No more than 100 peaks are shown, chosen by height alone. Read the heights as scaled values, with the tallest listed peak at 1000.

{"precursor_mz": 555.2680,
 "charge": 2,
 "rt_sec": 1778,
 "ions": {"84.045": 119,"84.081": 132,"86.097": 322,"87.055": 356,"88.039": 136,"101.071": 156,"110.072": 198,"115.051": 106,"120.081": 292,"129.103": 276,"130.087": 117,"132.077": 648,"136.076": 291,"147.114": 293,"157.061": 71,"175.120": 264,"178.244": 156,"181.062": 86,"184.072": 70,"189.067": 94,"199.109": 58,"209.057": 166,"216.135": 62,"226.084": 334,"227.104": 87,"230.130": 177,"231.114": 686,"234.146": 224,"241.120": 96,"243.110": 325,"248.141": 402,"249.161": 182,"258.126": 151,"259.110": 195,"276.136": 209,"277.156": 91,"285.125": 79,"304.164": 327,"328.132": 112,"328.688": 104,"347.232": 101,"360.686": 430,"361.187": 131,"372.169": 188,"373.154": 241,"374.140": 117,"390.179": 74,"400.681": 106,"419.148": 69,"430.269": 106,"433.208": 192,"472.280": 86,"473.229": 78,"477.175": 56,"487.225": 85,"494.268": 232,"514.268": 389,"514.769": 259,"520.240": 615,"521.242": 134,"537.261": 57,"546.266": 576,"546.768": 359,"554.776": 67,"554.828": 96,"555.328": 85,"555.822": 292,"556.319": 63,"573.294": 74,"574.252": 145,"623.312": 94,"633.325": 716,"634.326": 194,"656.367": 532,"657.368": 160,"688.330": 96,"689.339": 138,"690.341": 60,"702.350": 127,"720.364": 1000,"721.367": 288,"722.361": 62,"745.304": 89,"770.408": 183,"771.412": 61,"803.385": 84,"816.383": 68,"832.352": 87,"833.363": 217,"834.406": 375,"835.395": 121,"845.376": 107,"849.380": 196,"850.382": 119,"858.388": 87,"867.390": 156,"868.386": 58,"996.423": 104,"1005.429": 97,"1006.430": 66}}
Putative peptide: QFNPEM(ox)LSK, 99%
PTMs: oxidation on M6; Intensity explained: 46%; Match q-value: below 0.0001; Observed mass: 1108.521 Da; Stretches of unproven order: Q1-F2
Matched peaks: immonium E-H2O = 84.045, immonium K-NH3 = 84.081, immonium L/I = 86.097, immonium N = 87.055, a(1) = 101.071, immonium F = 120.081, y(1)-H2O = 129.103, y(1)-NH3 = 130.087, y(1) = 147.114, y(2)-H2O = 216.135, y(2) = 234.146, a(2) = 248.141, b(2)-H2O = 258.126, b(2)-NH3 = 259.110, b(2) = 276.136, y(6)-CH4SO++ = 328.688, y(3) = 347.232, y(6)++ = 360.686, y(6)++ M+1 = 361.187, b(3)-H2O = 372.169, b(3)-NH3 = 373.154, int(PEM(ox)) = 374.140, b(3) = 390.179, y(4)-CH4SO = 430.269, int(PEM(ox)L) = 487.225, y(4) = 494.268, prec-H2O++ = 546.266, prec-H2O++ M+1 = 546.768, y(5) = 623.312, y(6)-CH4SO = 656.367, y(6)-CH4SO M+1 = 657.368, y(6)-H2O = 702.350, y(6) = 720.364, y(6) M+1 = 721.367, b(6)-H2O = 745.304, y(7)-CH4SO = 770.408, y(7)-CH4SO M+1 = 771.412, y(7) = 834.406, b(7)-H2O = 858.388

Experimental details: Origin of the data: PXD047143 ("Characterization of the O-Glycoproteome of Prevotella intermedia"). The biological material was derived from Prevotella intermedia ATCC 25611 = DSM 20706. The proteins had been digested by trypsin. Instrument | Orbitrap Fusion Lumos.